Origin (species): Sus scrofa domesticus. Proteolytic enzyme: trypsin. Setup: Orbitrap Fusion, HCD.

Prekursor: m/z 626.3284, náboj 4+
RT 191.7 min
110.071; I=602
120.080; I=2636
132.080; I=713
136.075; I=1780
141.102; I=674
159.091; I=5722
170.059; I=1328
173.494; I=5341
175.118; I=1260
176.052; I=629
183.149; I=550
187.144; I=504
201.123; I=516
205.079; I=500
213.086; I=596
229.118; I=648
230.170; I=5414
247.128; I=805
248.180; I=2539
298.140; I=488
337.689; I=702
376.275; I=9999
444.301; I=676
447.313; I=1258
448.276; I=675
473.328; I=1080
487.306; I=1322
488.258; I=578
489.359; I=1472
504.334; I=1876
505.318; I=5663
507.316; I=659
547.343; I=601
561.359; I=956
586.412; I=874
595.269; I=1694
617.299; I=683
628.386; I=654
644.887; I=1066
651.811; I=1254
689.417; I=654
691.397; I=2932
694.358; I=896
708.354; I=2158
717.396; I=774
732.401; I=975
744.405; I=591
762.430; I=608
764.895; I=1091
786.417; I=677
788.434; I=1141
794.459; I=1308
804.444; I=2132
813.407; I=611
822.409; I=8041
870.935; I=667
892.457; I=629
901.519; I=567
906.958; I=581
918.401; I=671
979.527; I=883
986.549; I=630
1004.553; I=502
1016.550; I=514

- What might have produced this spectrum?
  {"(tmt)-EEEWDRDLLLDPAWEK(tmt)": 0.99}

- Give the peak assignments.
  159.091 Imm-W
201.123 internal-DL-CO
213.086 internal-DP
229.118 internal-DL
230.170 tag ion
337.689 y3-NH3++
376.275 y1+
487.306 y2-H2O+
488.258 b2+
505.318 y2+
595.269 b7++
617.299 b3+
651.811 b8++
691.397 y3+
708.354 b9++
762.430 y4+
764.895 b10++
813.407 b11-H2O++
822.409 b11++
870.935 b12++
918.401 b5+

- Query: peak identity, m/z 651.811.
  mz=651.811; ion=b8++; description=the first 8 residues (EEEWDRDL), charge 2+

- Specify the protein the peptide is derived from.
  Actinin alpha 2 (ACTN2, A0A8D1QD64), residues 23 to 38.

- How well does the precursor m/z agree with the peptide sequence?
  Referenced to the computed m/z of 626.3284, the error is 0.0 ppm.

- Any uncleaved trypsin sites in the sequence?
  The peptide has 1, after R6.